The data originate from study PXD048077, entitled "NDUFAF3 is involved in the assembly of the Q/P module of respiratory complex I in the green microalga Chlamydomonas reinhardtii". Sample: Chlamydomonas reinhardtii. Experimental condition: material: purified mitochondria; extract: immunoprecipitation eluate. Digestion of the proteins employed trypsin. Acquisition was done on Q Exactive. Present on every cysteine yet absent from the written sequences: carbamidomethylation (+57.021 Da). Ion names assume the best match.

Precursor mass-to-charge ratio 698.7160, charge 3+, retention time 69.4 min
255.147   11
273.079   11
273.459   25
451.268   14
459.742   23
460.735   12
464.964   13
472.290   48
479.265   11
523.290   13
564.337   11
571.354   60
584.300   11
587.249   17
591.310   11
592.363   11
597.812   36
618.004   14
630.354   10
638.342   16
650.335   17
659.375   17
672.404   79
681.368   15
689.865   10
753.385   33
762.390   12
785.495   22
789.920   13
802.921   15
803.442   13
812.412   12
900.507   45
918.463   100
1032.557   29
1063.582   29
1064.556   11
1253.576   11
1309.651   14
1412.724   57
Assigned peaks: 472.290 y4; 571.354 y5 +V; 672.404 y6 +T; 785.495 y7 +L; 900.507 y8 +D; 1063.582 y9 +Y; 479.265 b4; 918.463 b8; 459.742 b8++; 597.812 b10++ +LY; 1309.651 b11 +D; 762.390 b13++ +LT; 255.147 y2-NH3; 523.290 y9-H2O++; 753.385 b13-H2O++; 802.921 b14-H2O++; 451.268 a4
Peptide: LLHDIDPNLYDLTVISPR
Confidence: 90%
Explained intensity: 61%
Backbone bonds with an ion: 8 of 17
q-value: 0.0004
Organism: Chlamydomonas reinhardtii
Measured neutral mass: 2093.126 Da
Stretches of unproven order: L1-D4, I5-N8, I15-R18